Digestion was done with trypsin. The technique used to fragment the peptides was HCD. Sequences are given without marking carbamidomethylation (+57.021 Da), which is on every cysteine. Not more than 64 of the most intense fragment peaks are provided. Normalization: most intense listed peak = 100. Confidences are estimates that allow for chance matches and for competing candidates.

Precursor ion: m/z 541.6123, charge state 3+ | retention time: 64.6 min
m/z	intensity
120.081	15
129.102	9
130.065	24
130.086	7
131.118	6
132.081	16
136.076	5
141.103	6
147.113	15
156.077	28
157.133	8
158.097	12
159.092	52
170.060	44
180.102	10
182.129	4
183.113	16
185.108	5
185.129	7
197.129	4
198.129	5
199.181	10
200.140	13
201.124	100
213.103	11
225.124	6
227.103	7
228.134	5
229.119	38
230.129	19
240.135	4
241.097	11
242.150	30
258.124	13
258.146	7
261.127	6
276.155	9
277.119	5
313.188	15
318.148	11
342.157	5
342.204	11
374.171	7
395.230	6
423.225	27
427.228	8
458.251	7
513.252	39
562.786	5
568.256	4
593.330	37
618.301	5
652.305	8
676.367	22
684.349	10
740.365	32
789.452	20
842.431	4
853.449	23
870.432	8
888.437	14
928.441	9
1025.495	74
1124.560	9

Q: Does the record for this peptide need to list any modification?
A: The answer is no.

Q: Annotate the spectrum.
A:
ion	m/z
y1 +H	156.077
y2 +W	342.157
y4 +PE	568.256
y7 +GFR	928.441
y8 +P	1025.495
y8^2	513.252
y9 +V	1124.560
y9^2	562.786
b2 +WA	258.124
y10-NH3^2	618.301
a2	230.129
internal-ALQ	313.188
internal-PGFR	458.251
internal-PGFRPE	684.349
immonium F	120.081
immonium W	159.092

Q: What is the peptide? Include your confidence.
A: WALQVPGFRPEWH
Probability: 0.99
Alternative assignments: nothing close

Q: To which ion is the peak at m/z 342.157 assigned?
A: m/z 342.157 is due to y2, that is, the last 2 residues (WH), charge 1+.

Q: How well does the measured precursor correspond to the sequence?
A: Calculation gives m/z 541.6124, hence an error of -0.2 ppm.

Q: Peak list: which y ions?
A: y1, y2, y4, y7, y8 and y9.

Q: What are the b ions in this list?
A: b2.